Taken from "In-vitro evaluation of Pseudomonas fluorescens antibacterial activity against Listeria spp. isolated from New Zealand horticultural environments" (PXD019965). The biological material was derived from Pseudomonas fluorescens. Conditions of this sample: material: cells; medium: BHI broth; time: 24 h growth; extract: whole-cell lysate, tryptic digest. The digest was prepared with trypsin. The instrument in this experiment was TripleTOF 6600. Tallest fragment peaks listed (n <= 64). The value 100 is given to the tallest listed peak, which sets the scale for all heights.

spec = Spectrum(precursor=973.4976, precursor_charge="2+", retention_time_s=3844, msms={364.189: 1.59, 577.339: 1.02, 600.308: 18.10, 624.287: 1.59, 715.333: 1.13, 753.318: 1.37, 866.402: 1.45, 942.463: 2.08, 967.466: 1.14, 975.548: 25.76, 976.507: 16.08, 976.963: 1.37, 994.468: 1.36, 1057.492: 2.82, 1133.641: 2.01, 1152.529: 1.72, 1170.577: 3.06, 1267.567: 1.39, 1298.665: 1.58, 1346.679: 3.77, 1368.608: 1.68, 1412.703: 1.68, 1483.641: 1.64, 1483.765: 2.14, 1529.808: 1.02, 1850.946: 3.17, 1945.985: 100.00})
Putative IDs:
1) SYLVANKIDNIDPEQAR (high)
Elemental formula: C84H136N24O29; Calculated mass: 1944.9905 Da; Precursor error: -5.1 ppm; Bond coverage: 9 of 16; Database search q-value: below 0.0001; Source protein: GTPase Der (der, C3K1L0); Protein positions: 117-133; Precursor neutral mass: 1944.981 Da
Fragment ions:
- b3+, 364.189
- y5+, 600.308
- y6+, 715.333
- y8+, 942.463
- y9+, 1057.492
- y10+, 1170.577
- y11+, 1298.665
- b12+, 1346.679
- y12+, 1412.703
- y13+, 1483.765
- prec+, 1945.985